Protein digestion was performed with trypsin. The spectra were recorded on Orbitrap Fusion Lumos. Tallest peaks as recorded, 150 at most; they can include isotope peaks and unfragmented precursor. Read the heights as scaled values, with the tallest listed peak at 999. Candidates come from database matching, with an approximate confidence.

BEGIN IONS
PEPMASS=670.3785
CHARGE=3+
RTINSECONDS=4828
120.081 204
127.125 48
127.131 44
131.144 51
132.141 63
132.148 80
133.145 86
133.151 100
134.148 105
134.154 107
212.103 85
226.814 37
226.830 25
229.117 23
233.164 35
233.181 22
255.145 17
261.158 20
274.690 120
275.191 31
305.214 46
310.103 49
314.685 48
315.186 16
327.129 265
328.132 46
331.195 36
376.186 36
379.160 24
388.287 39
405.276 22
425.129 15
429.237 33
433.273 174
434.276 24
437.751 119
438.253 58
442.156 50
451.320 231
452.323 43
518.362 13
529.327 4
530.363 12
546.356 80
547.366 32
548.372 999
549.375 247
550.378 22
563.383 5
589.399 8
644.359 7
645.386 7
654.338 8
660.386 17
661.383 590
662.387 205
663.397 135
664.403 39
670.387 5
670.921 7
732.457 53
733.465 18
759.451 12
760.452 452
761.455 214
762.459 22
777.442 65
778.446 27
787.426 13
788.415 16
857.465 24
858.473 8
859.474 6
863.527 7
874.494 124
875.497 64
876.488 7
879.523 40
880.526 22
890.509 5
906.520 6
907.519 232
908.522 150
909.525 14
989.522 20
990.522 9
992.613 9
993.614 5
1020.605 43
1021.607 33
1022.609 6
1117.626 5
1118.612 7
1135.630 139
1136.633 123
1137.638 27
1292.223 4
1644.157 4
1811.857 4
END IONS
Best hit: (+304.21)-QLDVFLDPNDPK(+304.21) (prob. 99%)
Elemental formula: C79[13C]14H147N17[15N]4O27 | Calculated mass: 2008.1126 Da | Order not shown by the fragments: N9-D10
Ion assignments: 451.320: y1 +K(+304.21) | 548.372: y2 +P | 274.690: y2^2 | 777.442: y4 +ND | 874.494: y5 +P | 437.751: y5^2 | 989.522: y6 +D | 433.273: b1 +(+304.21)-Q | 546.356: b2 +L | 661.383: b3 +D | 760.452: b4 +V | 907.519: b5 +F | 1020.605: b6 +L | 1135.630: b7 +D | 530.363: y2-H2O | 645.386: y3-H2O | 857.465: y5-NH3 | 429.237: y5-NH3^2 | 529.327: b2-NH3 | 644.359: b3-NH3 | 1117.626: b7-H2O | 1118.612: b7-NH3 | 405.276: a1 | 518.362: a2 | 732.457: a4 | 879.523: a5 | 992.613: a6 | 212.103: internal-PN | 229.117: internal-LD | 233.164: internal-FL-CO | 261.158: internal-FL | 327.129: internal-DPN | 376.186: internal-FLD | 442.156: internal-DPND | 120.081: Imm-F | 305.214: tag ion | 127.125: reporter | 127.131: reporter | 131.144: reporter | 132.141: reporter | 132.148: reporter | 133.145: reporter | 133.151: reporter | 134.148: reporter | 134.154: reporter | 275.191: y2^2 13C | 328.132: internal-DPN 13C | 434.276: b1 13C | 438.253: y5^2 13C | 452.323: y1 13C | 549.375: y2 13C | 550.378: y2 13C2 | 662.387: b3 13C | 733.465: a4 13C | 761.455: b4 13C | 762.459: b4 13C2 | 778.446: y4 13C | 858.473: y5-NH3 13C | 859.474: y5-NH3 13C2 | 875.497: y5 13C | 880.526: a5 13C | 908.522: b5 13C | 909.525: b5 13C2 | 990.522: y6 13C | 993.614: a6 13C | 1021.607: b6 13C | 1022.609: b6 13C2 | 1136.633: b7 13C | 1137.638: b7 13C2